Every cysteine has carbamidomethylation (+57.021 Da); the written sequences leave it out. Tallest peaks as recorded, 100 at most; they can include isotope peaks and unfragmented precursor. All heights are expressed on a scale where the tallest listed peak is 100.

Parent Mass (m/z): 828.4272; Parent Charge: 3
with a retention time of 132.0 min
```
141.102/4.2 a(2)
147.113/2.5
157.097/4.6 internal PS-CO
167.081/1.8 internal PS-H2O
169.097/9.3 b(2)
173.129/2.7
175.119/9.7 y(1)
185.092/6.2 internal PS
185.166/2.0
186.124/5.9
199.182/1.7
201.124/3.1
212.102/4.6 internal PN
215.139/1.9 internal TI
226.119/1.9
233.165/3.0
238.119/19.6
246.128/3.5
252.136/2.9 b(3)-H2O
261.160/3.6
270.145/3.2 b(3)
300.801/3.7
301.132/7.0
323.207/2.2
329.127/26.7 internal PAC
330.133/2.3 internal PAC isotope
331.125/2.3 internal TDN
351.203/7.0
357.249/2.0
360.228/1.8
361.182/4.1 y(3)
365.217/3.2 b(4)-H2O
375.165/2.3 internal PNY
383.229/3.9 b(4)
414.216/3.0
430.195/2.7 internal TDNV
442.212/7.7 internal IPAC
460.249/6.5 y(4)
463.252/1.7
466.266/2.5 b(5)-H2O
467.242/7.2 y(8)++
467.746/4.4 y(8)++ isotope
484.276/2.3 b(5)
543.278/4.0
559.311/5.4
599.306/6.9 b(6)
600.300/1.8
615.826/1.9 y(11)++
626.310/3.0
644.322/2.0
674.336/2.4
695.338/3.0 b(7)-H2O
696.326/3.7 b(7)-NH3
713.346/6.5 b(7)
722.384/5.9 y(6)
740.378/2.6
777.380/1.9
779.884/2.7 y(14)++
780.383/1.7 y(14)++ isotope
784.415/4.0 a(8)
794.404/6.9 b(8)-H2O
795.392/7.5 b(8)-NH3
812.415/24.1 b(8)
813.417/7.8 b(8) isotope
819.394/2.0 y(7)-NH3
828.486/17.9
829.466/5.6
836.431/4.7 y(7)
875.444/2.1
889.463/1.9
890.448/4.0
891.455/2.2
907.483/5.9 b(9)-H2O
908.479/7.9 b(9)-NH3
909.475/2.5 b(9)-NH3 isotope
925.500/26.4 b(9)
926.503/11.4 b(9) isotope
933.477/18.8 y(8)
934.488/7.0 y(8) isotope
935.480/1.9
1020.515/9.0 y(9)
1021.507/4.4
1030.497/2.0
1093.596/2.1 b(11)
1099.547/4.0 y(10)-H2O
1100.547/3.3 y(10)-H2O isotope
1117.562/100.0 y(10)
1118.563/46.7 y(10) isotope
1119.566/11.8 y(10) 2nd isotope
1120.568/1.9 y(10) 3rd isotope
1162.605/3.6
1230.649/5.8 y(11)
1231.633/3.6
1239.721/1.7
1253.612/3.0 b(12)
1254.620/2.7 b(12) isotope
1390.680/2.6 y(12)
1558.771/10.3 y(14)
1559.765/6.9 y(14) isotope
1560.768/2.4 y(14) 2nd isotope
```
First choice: PATITDNVIPACLPSPNYVVADR
Assignment confidence: confident, 99%
Other candidates: none in contention
Formula: C109H175N29O35S; Monoisotopic mass: 2482.2526 Da; Mass error: +2.9 ppm; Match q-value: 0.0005; Source protein: Plasminogen (Plg, Q01177); Organism: Rattus norvegicus; Measured neutral mass: 2482.260 Da; Residues whose order the peaks leave open: P1-A2, P10-A11, Y18-V19, A21-D22

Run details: The material is from Rattus norvegicus. The peptides result from digestion with trypsin. Spectra from Q Exactive, fragmentation method HCD.